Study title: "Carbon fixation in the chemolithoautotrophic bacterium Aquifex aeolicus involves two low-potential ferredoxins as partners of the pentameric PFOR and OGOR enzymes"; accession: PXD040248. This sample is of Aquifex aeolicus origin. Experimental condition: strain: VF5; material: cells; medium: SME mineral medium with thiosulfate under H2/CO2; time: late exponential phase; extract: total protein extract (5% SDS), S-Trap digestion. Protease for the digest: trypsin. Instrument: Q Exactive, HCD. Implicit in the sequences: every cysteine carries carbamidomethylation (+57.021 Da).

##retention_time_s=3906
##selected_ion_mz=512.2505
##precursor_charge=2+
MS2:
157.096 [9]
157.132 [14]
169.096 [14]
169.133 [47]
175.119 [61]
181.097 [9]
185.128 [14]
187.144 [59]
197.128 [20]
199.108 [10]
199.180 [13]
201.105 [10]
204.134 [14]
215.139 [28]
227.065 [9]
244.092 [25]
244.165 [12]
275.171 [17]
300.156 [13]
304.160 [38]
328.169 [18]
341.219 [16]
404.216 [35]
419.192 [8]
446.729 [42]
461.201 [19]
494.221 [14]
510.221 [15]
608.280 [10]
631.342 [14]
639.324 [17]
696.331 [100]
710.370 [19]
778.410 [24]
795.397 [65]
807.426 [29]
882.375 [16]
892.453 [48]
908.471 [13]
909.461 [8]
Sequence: MPVGTSFER (confidence 0.99)
Modified residues: none | Formula: C44H70N12O14S | Calculated mass: 1022.4855 Da | Intensity explained: 40% | From protein: Cation efflux (AcrB/AcrD/AcrF family) (acrD4, O66977) | Position in protein: 554-562
Ions assigned:
175.119 → y1+
201.105 → a2+
304.160 → y2+
328.169 → b3+
446.729 → y8++
696.331 → y6+
795.397 → y7+
892.453 → y8+